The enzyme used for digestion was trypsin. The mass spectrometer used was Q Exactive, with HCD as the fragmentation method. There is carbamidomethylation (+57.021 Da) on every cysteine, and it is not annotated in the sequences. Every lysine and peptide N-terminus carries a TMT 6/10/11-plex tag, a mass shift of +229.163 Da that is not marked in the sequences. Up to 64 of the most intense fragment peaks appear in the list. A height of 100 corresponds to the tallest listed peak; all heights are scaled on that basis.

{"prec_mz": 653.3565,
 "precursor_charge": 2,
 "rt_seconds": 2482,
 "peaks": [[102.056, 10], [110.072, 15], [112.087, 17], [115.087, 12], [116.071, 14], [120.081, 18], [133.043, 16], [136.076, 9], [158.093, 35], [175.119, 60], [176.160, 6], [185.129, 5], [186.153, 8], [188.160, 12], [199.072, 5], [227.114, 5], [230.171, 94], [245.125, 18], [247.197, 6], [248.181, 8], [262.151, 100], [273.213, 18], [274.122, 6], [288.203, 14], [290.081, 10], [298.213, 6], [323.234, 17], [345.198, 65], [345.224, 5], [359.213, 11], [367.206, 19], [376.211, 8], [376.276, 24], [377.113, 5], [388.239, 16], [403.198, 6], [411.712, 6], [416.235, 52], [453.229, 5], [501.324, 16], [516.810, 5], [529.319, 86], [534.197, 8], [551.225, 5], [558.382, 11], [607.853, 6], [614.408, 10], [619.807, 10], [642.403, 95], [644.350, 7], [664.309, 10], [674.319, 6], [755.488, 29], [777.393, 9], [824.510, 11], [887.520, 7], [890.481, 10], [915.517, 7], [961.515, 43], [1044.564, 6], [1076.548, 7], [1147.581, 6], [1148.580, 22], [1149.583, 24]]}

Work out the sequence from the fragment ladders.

The neutral mass is 1304.698 Da for the 2+ precursor at m/z 653.3565.

y series, C-terminal residue first, counted from water plus a proton (19.018):
y1 175.119: +156.101 = R
y2 262.151: +87.032 = S
y4 551.225: +289.074 = a gap that fits C(+57.02) + E (order open)
y5 664.309: +113.084 = L/I
y6 777.393: +113.084 = L/I
y7 890.481: +113.088 = L/I
y8 961.515: +71.034 = A
Taking the last y ion from MH+ leaves 344.19 = D with the terminal +229.16

We read the b series from the N-terminus, starting from a proton (1.007):
b1 345.198: +344.191 = D with the terminal +229.16
b2 416.235: +71.037 = A
b3 529.319: +113.084 = L/I
b4 642.403: +113.084 = L/I
b5 755.488: +113.085 = L/I
b6 915.517: +160.029 = C(+57.02)
b7 1044.564: +129.047 = E
Delta (MH+ - H2O - last b): 243.13 = a gap that fits R + S (order open)

We match the spectrum to DALLLCESR, calculated mass 1304.696 Da. The steps do not tell L from I, so the letters chosen there are not shown by the ladders.

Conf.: 99%
Annotated peaks: 175.119: y_1, 262.151: y_2, 551.225: y_4, 664.309: y_5, 777.393: y_6, 890.481: y_7, 961.515: y_8, 345.198: b_1, 416.235: b_2, 529.319: b_3, 642.403: b_4, 755.488: b_5, 915.517: b_6, 1044.564: b_7, 158.093: y_1-NH3, 245.125: y_2-NH3, 534.197: y_4-NH3, 388.239: a_2, 501.324: a_3, 614.408: a_4, 887.520: a_6, 644.350: prec-H2O++, 185.129: int. AL, 274.122: int. LC, 290.081: int. CE, 298.213: int. ALL, 377.113: int. CES, 102.056: immonium E, 112.087: immonium R-NH3, 133.043: immonium C(cam), 230.171: whole tag